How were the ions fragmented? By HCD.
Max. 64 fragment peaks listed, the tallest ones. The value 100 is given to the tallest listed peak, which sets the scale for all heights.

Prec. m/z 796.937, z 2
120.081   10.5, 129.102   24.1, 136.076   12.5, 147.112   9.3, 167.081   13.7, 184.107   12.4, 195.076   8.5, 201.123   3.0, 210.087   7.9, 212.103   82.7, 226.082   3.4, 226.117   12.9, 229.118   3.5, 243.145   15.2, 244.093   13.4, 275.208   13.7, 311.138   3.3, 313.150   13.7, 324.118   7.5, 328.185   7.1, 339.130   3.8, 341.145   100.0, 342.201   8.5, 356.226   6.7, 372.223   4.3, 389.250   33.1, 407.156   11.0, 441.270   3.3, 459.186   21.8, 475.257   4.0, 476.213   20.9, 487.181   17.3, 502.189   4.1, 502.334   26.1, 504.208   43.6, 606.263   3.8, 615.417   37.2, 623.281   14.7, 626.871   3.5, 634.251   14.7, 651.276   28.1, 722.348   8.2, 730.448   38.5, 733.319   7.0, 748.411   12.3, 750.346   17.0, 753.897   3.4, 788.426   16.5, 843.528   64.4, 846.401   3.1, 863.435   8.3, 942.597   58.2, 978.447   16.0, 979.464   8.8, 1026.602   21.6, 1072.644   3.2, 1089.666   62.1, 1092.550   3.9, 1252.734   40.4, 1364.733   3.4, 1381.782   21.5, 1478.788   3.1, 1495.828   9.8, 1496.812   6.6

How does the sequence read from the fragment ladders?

The neutral mass of the precursor (m/z 796.937, 2+) is 1591.859 Da.

y series, read from the C-terminus, beginning at water plus a proton (19.018):
y1 147.112: +128.094 = K
y2 275.208: +128.096 = K
y3 389.250: +114.042 = N
y4 502.334: +113.084 = L/I
y5 615.417: +113.083 = L/I
y6 730.448: +115.031 = D
y7 843.528: +113.080 = L/I
y8 942.597: +99.069 = V
y9 1089.666: +147.069 = F
y10 1252.734: +163.068 = Y
y11 1381.782: +129.048 = E
MH+ exceeds the last y ion by 211.08, corresponding to maybe N + P; order not shown

b ions: N-terminus first, starting mass one proton (1.007):
b2 212.103: +211.096 = maybe N + P; order not shown
b3 341.145: +129.042 = E
b4 504.208: +163.063 = Y
b5 651.276: +147.068 = F
b6 750.346: +99.070 = V
b7 863.435: +113.089 = L/I
b8 978.447: +115.012 = D

Together the steps give (211.096 Da)EYFVLDLLNKK, with each open stretch written as its mass. L is written for L/I.

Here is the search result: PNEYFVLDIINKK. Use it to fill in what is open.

The gap of 211.096 is PN, calculated 211.096.
Total: 1591.861 Da calculated, 1591.859 Da from the precursor.

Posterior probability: 0.99
Assigned peaks:
y1	147.112
y2	275.208
y3	389.250
y4	502.334
y5	615.417
y6	730.448
y7	843.528
y8	942.597
y9	1089.666
y10	1252.734
y10++	626.871
y11	1381.782
y12++	748.411
b2	212.103
b3	341.145
b4	504.208
b5	651.276
b6	750.346
b7	863.435
b8	978.447
y1-H2O	129.102
y3-NH3	372.223
y9-NH3	1072.644
y11-NH3	1364.733
y12-NH3	1478.788
b2-NH3	195.076
b3-NH3	324.118
b4-NH3	487.181
b5-NH3	634.251
b6-NH3	733.319
b7-NH3	846.401
a2	184.107
a3	313.150
a4	476.213
a5	623.281
a6	722.348
parent-NH3++	788.426
internal-LD-CO	201.123
internal-NE-H2O	226.082
internal-LD	229.118
internal-NK	243.145
internal-NE	244.093
internal-YF	311.138
internal-VLD	328.185
internal-LDI	342.201
internal-INK	356.226
internal-NEY	407.156
internal-VLDI	441.270
internal-FVLD	475.257
F immonium	120.081
Y immonium	136.076